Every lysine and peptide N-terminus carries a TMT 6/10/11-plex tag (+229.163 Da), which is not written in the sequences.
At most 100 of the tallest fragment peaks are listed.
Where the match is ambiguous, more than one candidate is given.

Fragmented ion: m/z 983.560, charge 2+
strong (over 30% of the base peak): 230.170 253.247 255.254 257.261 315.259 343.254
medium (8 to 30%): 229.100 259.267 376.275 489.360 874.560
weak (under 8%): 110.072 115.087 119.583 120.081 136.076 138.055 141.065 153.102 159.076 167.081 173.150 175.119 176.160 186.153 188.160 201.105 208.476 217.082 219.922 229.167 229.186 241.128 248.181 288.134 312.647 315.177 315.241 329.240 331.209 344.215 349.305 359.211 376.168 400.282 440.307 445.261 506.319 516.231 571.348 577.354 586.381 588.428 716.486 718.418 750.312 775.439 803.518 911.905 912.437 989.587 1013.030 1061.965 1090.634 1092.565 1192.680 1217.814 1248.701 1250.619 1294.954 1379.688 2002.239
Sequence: LPMFGTTDASQVLK 99%
Modifications: only the fixed ones
Molecular formula: C83[13C]8H150N18[15N]2O25S
Theoretical neutral mass: 1965.1011 Da
Share of listed intensity explained: 48%
Backbone bonds with an ion: 13 of 13
Observed mass: 1965.105 Da
Order taken from the database: none
Assigned peaks: 120.081 -> immonium F | 230.170 -> cleaved tag | 315.259 -> a1 | 343.254 -> b1 | 376.168 -> PMF internal | 376.275 -> y1 | 440.307 -> b2 | 489.360 -> y2 | 571.348 -> b3 | 588.428 -> y3 | 716.486 -> y4 | 718.418 -> b4 | 775.439 -> b5 | 803.518 -> y5 | 874.560 -> y6 | 989.587 -> y7 | 1090.634 -> y8 | 1092.565 -> b8 | 1248.701 -> y10 | 1250.619 -> b10

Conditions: Sample from Lathyrus oleraceus subsp. oleraceus. Recorded for this sample: material: seed protein isolate. Protein digestion was performed with trypsin. The spectra were recorded on Q Exactive.